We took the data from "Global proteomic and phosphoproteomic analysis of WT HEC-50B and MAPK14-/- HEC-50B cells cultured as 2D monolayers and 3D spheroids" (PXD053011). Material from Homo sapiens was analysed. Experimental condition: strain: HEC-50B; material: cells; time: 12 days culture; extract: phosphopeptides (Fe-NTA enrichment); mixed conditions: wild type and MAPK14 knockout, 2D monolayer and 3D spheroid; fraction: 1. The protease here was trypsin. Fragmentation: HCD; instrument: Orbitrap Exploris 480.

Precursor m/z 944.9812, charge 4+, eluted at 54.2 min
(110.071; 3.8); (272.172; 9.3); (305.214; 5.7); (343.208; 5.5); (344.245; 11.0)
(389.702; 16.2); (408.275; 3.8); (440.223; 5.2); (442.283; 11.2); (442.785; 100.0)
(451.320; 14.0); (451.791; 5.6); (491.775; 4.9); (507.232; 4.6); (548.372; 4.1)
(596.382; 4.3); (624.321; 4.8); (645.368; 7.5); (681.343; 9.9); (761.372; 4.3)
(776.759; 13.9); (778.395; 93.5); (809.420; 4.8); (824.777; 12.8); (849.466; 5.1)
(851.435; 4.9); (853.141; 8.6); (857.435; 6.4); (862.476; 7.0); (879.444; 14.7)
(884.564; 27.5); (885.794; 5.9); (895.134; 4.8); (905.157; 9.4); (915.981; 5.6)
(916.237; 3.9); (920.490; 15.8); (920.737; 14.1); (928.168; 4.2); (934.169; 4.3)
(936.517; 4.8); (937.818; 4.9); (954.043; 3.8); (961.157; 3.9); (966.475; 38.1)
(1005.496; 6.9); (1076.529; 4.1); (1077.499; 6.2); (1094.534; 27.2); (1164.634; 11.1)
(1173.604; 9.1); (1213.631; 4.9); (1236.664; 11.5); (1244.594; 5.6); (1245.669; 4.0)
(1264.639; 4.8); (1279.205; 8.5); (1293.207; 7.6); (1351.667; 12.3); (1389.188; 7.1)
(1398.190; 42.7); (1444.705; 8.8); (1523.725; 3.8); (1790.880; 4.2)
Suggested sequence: [TMTpro]-LLRQS[Phospho]PPLPGREEEPGLGDSGIQSTPGSGHAPR
Confidence: 0.99
Mods: a TMTpro tag on the N-terminus and phosphorylation on S5 | Theoretical neutral mass: 3775.8968 Da | Mass error: -0.3 ppm | Protein: Palmitoyltransferase ZDHHC5 (ZDHHC5, Q9C0B5) | Residues: 550-582 | Precursor neutral mass: 3775.896 Da
Marked peaks: b5-H3PO4^2+ 442.785; y8 778.395; y28^2+ 1398.190; y10 966.475; b5-H3PO4 884.564; y11 1094.534; y8^2+ 389.702; parent-H3PO4^4+ 920.490; y9 879.444; parent-H3PO4^4+ isotope 920.737; y14 1351.667; b21-H3PO4^2+ 1236.664; b19-H3PO4^2+ 1164.634; b3^2+ 344.245; y7 681.343; y2 272.172; b22-H3PO4^2+ 1293.207; b8^2+ 645.368; y28-H2O^2+ 1389.188; b21^3+ 857.435; y11-NH3 1077.499; intact tag 305.214; y25^2+ 1244.594; y3 343.208; y9^2+ 440.223; b5^2+ 491.775; b19^2+ 1213.631; b23^3+ 937.818; y13 1264.639; b22^3+ 895.134; b19^3+ 809.420; y6 624.321; int. PGSGHA 507.232; y8-NH3 761.372; b8-H3PO4^2+ 596.382; y19 1790.880; y11-H2O 1076.529; b4^2+ 408.275; imm. H 110.071; y16 1523.725